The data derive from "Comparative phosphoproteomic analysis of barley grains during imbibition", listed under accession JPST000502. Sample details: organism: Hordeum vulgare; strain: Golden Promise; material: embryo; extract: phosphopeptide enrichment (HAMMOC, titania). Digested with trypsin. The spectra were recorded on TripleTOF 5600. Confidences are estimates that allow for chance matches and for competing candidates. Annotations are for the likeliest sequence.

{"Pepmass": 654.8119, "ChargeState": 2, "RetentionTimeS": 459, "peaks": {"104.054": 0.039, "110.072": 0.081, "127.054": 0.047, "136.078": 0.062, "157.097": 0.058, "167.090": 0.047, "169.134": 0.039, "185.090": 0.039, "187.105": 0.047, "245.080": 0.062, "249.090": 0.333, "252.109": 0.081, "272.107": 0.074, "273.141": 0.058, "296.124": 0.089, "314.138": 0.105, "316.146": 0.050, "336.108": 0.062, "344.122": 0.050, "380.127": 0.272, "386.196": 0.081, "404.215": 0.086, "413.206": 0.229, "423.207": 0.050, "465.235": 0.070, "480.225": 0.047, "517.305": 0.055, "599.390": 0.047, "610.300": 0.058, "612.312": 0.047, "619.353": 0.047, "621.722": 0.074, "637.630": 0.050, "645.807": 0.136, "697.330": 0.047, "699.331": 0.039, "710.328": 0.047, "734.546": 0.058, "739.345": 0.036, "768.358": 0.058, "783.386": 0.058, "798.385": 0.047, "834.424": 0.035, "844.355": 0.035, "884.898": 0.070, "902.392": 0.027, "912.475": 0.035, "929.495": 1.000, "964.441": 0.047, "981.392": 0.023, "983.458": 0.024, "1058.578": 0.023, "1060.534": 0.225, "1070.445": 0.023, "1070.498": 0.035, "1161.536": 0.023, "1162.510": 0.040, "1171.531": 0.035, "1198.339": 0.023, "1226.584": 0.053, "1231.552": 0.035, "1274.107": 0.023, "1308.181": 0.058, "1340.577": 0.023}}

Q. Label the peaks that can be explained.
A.
104.054,M immonium
185.090,b2-CH4SO
249.090,b2
380.127,b3
404.215,y3
413.206,internal PTDV
645.807,precursor-H2O++
912.475,y8-NH3
929.495,y8
1060.534,y9
1162.510,b10

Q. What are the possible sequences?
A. M[+15.9949]TMPTDVIEQK
Estimated confidence: almost certain, 98%